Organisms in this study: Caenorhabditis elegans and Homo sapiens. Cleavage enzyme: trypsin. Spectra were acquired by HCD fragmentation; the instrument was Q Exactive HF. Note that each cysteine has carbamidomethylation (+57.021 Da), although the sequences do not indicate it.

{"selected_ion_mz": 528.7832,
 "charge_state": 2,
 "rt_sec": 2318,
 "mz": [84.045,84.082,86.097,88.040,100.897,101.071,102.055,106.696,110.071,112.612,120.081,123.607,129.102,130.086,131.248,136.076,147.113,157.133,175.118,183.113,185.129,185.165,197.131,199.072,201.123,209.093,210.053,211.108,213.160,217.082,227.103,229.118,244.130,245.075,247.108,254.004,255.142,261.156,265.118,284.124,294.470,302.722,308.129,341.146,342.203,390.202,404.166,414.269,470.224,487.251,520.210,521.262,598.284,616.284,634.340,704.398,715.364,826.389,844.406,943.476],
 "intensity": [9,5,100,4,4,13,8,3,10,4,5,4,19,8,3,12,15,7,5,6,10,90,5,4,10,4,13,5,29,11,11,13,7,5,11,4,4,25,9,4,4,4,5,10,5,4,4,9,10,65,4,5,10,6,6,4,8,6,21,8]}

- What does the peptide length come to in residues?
  It contains 9 residues.

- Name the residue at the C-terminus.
  K (lysine).

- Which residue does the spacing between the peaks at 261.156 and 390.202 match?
  Subtraction gives 129.046, which matches the residue mass of glutamate (E) (129.043).

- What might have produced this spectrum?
  1) IVEVEPENK	99%

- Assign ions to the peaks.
  imm(E-H2O) at 84.045; imm(K-NH3) at 84.082; imm(L/I) at 86.097; imm(E) at 102.055; y_1-H2O+ at 129.102; y_1-NH3+ at 130.086; y_1+ at 147.113; a_2+ at 185.165; int VE-CO at 201.123; int EP-H2O at 209.093; int VE-H2O at 211.108; b_2+ at 213.160; int EP at 227.103; int VE at 229.118; y_4++ at 244.130; y_2+ at 261.156; int PEN at 341.146; b_3+ at 342.203; y_3+ at 390.202; y_4-NH3+ at 470.224; y_4+ at 487.251; y_5-H2O+ at 598.284; y_6+ at 715.364; y_7-H2O+ at 826.389; y_7+ at 844.406; y_8+ at 943.476